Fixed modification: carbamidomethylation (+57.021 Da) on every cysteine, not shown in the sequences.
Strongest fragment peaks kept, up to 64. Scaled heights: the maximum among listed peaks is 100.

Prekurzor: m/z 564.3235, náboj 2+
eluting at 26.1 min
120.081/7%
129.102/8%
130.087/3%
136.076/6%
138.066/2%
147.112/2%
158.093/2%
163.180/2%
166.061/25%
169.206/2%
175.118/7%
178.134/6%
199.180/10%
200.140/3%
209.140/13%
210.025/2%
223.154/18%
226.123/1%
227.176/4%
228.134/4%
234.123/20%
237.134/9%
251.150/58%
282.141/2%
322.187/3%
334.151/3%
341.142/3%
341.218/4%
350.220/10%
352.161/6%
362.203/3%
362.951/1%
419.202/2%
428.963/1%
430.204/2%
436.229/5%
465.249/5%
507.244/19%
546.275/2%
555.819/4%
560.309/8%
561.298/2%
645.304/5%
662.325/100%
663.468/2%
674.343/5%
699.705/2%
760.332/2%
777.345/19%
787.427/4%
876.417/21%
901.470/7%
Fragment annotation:
* 199.18 = a2
* 560.31 = y5
* 129.10 = y1-H2O
* 901.47 = y8
* 674.34 = y6
* 555.82 = parent-NH3++
* 341.22 = b3
* 227.18 = b2
* 787.43 = y7
* 362.20 = y3
* 130.09 = y1-NH3
* 147.11 = y1
Candidate sequences:
#1 ILNINPTTNK [0.90]
Mods: none; Molecular formula: C49H86N14O16; Calculated mass: 1126.6346 Da; Mass error: -1.9 ppm; Explained intensity: 13%; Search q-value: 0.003; Precursor neutral mass: 1126.632 Da; Order taken from the database: P6-T7, T8-N9

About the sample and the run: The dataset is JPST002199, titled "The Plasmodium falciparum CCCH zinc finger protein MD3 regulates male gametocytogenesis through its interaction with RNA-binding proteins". Conditions of this sample: organism: Plasmodium falciparum. The proteins were cleaved with trypsin. The method of fragmentation was HCD.